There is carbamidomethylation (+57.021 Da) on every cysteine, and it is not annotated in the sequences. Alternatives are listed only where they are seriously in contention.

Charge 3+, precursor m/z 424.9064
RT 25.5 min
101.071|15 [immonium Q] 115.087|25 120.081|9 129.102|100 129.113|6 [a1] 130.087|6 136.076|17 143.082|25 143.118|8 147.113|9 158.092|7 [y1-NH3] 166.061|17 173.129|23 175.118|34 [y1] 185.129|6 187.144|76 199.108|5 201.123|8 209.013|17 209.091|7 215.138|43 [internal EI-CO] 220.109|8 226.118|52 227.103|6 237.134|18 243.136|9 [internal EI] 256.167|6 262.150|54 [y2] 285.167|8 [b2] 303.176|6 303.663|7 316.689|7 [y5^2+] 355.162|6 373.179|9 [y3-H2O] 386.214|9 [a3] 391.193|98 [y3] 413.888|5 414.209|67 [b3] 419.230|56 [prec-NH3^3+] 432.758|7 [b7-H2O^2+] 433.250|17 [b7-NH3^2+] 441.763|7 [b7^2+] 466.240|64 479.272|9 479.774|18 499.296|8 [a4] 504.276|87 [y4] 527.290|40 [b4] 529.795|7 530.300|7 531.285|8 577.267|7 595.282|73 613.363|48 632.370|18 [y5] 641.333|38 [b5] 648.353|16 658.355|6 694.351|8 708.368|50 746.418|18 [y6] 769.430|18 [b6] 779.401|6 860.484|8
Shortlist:
* RQEINKIESR (99%)
PTMs: none
Molecular formula: C52H93N19O18
Explained intensity: 46%
Precursor neutral mass: 1271.697 Da
Likely interfering peptide: AAIEYAGR [z=2] - b2 at 143.082; b3 at 256.167; y3 at 303.176; y4 at 466.240; y5 at 595.282; y6 at 708.368; y7 at 779.401

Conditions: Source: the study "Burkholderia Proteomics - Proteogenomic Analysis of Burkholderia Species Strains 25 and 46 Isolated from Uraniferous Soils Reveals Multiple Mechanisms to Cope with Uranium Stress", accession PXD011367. The sample was sourced from Burkholderia sp. H5.7(2011). Sample details: strain: SRS-46; genome: SAMN08567954; material: cells; treatment: uranyl nitrate; dose: 1000 µM uranium; time: 1 day; medium: 4 M medium with 0.04% yeast extract. The proteins had been digested by trypsin. Data acquired on Q Exactive.